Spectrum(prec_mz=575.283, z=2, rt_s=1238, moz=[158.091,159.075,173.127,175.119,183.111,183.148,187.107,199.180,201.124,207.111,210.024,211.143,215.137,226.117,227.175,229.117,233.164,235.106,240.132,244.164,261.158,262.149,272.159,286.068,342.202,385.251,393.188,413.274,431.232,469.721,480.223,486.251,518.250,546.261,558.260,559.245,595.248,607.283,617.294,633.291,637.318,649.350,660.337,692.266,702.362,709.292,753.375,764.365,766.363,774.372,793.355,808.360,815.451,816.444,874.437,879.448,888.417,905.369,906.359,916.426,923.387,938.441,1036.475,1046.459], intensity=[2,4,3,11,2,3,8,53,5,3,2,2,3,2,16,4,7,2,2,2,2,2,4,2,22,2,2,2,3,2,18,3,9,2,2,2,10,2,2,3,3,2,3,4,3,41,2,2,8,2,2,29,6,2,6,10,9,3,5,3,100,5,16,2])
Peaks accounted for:
y1: 175.119
y2: 262.149
y3: 393.188
y4: 480.223
y5: 595.248
y6: 709.292
y7: 808.360
y8: 923.387
y9: 1036.475
b2: 227.175
b3: 342.202
b8: 888.417
y1-NH3: 158.091
y6-NH3: 692.266
y8-H2O: 905.369
y8-NH3: 906.359
a2: 199.180
LD-CO internal: 201.124
LD internal: 229.117
Assignment: LLDVNDSMSR
How sure: firm, 99%
Could also be: none
PTMs: none | Molecular formula: C46H80N14O18S | Calculated monoisotopic mass: 1148.5496 Da | Bond coverage: 9 of 9 | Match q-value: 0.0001 | Measured neutral mass: 1148.551 Da

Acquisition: The analysed material came from Nicotiana benthamiana. Digested with trypsin. The instrument was Q Exactive, and the fragmentation method was HCD.